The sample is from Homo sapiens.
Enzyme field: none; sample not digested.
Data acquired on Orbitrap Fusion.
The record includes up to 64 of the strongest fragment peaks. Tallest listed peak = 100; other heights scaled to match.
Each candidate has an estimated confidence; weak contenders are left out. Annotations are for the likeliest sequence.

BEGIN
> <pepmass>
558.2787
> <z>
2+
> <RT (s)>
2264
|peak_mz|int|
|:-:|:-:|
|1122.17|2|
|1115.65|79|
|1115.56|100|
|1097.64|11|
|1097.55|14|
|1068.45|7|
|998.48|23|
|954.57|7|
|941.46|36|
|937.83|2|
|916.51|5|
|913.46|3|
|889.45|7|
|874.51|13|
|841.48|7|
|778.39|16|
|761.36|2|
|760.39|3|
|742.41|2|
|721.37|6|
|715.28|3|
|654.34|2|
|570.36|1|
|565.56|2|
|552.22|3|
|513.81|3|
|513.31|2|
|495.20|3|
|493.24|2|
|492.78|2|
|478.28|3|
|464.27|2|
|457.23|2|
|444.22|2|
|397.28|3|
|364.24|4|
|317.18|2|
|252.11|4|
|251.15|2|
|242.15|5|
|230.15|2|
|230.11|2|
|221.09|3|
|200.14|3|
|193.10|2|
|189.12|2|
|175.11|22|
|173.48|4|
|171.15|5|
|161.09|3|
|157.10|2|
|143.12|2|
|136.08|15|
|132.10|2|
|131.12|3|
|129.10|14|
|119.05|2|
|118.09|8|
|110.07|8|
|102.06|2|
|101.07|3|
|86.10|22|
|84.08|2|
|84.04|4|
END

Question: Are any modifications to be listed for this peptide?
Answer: None.

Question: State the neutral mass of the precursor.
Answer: Neutral mass: 1114.543 Da; formula: (m/z − 1.00728) × 2.

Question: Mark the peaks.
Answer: y1 +V at 118.09, y2 +G at 175.11, b3 +IIH at 364.24, b4 +N at 478.28, b6 +NE at 721.37, b7 +G at 778.39, b8 +Y at 941.46, b9 +G at 998.48, y2-H2O at 157.10, b7-NH3 at 761.36, a8 at 913.46, parent at 1115.56, internal-HNNE at 495.20, immonium E-H2O at 84.04, immonium L/I at 86.10, immonium E at 102.06, immonium H at 110.07, immonium Y at 136.08

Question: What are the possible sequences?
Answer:
#1 IIHNNEGYGV	high, 99%

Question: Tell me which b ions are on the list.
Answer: b3, b4, b6, b7, b8 and b9.

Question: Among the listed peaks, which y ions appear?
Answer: y1 and y2.

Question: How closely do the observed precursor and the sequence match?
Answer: The error is +1.9 ppm, given a calculated m/z of 558.2776.